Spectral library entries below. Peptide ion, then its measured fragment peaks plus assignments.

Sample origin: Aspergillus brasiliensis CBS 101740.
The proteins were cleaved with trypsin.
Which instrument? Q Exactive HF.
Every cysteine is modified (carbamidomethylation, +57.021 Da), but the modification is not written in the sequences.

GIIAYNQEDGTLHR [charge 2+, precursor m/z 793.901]
136.0755 36 imm. Y
158.8734 39
175.1183 39 y1
238.1737 30
284.1955 90 b3
288.6571 34
302.5768 42
355.2340 35 b4
583.3204 68 y5
635.4734 38
698.3530 39 y6
827.3978 68 y7
955.4509 40 y8
1069.4944 100 y9
1232.5582 99 y10
1303.6053 91 y11
1370.2419 33
Reliability: 99%